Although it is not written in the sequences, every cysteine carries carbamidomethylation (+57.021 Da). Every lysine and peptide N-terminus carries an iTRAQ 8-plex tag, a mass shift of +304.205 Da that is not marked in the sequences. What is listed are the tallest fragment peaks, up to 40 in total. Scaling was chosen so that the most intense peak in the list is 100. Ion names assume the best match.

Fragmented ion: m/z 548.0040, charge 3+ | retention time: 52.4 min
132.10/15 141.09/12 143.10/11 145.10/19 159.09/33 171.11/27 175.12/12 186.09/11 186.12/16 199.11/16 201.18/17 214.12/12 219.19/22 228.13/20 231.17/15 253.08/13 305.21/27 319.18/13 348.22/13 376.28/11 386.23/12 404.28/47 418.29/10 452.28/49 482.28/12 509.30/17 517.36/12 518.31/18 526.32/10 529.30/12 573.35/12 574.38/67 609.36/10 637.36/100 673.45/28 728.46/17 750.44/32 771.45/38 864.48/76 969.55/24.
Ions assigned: y1+ +R (175.12), y4+ +VIW (573.35), y6+ +PT (771.45), y6++ (386.23), y8+ +PT (969.55), b1+ +V (404.28), b2+ +I (517.36), b3+ +G (574.38), b4+ +V (673.45), a1+ (376.28), int PTPTVI (609.36), immonium W (159.09)
Candidate: VIGVPTPTVIWR (99%)
Calculated monoisotopic mass: 1640.9921 Da
Error: -1.2 ppm
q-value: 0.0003
Protein match: Basement membrane-specific heparan sulfate proteoglycan core protein (C7M84_024880, A0A3R7MHL2)
Residues: 233-244

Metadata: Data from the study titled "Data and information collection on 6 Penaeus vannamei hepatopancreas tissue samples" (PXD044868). This one is from Penaeus vannamei. Peptides were produced with trypsin as the protease. Spectra from Q Exactive HF.